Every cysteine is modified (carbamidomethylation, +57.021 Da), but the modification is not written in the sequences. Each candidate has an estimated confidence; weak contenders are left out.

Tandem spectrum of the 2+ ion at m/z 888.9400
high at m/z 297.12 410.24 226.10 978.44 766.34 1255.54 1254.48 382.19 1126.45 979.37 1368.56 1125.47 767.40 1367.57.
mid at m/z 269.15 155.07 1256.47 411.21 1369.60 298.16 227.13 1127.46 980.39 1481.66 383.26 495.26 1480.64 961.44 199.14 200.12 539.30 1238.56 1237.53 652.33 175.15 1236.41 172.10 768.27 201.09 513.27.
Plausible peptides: {"PGAALIEFPDNWQYR": "99%"}
Share of listed intensity explained: 66% | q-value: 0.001 | Species: Trichodesmium erythraeum | Order taken from the database: P1-G2, P9-D10, N11-Y14
Marked peaks: b2 155.07, y1 175.15, b3 226.10, a4 269.15, b4 297.12, a5 382.19, b5 410.24, b5 M+1 411.21, a6 495.26, y4 or b7 652.33, y5 766.34, y5 M+1 767.40, y7-NH3 961.44, y7 978.44, y7 M+1 979.37, y8 1125.47, y9-NH3 1237.53, y9 1254.48, y10 1367.57, y11 1480.64

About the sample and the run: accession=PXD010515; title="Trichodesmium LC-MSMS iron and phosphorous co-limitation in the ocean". The material is from Trichodesmium erythraeum IMS101. Proteins extracted, embedded in polyacrylamide tube gel, reduced, alkylated, trypsin digested, peptides extracted; label-free LC-MS/MS on Orbitrap Fusion. Cleaved with trypsin. Acquisition instrument: Orbitrap Fusion. MS2 resolution: low (0.5 m/z tolerance).